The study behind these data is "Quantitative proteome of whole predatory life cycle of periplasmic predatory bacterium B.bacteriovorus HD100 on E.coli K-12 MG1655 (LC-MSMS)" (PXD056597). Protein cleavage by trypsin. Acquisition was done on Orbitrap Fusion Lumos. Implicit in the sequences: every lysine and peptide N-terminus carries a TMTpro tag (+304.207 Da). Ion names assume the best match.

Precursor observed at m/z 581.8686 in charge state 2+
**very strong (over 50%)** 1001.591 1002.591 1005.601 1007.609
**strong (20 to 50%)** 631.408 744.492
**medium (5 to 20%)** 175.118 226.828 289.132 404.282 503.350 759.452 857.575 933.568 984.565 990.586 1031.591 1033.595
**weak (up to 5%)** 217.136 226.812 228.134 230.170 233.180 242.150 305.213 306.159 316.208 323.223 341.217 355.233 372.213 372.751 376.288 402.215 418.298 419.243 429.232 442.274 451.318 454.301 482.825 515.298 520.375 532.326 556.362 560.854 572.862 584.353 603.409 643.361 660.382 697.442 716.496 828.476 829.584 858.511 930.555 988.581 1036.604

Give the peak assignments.
m/z 175.118: y1 +R
m/z 306.159: y2 +M
m/z 419.243: y3 +L
m/z 532.326: y4 +L
m/z 660.382: y5 +Q
m/z 759.452: y6 +V
m/z 404.282: b1 +V
m/z 503.350: b2 +V
m/z 631.408: b3 +Q
m/z 744.492: b4 +L
m/z 857.575: b5 +L
m/z 289.132: y2-NH3
m/z 402.215: y3-NH3
m/z 515.298: y4-NH3
m/z 643.361: y5-NH3
m/z 376.288: a1
m/z 603.409: a3
m/z 716.496: a4
m/z 829.584: a5
m/z 572.862: parent-H2O^2
m/z 341.217: internal VQL
m/z 355.233: internal QLL
m/z 454.301: internal VQLL
m/z 305.213: intact tag

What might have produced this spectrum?
VVQLLMR, 99%